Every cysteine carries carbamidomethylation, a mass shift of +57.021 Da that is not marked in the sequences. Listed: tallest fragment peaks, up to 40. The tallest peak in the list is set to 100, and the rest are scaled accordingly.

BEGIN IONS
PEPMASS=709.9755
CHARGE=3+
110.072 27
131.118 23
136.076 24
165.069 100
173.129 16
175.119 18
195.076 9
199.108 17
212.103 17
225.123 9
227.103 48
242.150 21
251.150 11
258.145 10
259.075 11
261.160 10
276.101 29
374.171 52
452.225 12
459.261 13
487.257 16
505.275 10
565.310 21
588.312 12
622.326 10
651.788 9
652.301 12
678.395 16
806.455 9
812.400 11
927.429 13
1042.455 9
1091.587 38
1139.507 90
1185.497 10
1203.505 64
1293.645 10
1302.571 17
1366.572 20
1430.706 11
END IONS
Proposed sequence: M[Oxidation]QPEFLYPDDSHM[Oxidation]ASTAR [fairly high, 90%]
Molecular formula: C90H134N24O32S2
Mass error: +0.4 ppm
Bonds covered: 5 of 17
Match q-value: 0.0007
Precursor neutral mass: 2126.905 Da
Residues whose order the peaks leave open: M1-Q2, P3-L6, P8-M13, A14-A17
Fragment matches: 110.072 (immonium H), 136.076 (immonium Y), 175.119 (y(1)), 212.103 (b(2)-CH4SO), 259.075 (b(2)-NH3), 276.101 (b(2)), 374.171 (internal-PEF), 487.257 (y(5)-H2O), 505.275 (y(5)), 588.312 (y(6)-CH4SO), 812.400 (y(8)-CH4SO), 927.429 (y(9)-CH4SO), 1042.455 (y(10)-CH4SO), 1139.507 (y(11)-CH4SO), 1185.497 (y(11)-H2O), 1203.505 (y(11)), 1302.571 (y(12)-CH4SO), 1366.572 (y(12))

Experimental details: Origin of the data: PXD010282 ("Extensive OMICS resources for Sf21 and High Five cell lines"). The study's record names Spodoptera frugiperda and Trichoplusia ni. Conditions of this sample: strain: Sf21; material: cells; extract: tryptic peptides, high pH reversed-phase prefractionated; method: MaxQuant Andromeda peak list, HCD FTMS. enzyme=trypsin. Charge deconvolution was applied to those fragments whose charge was readable.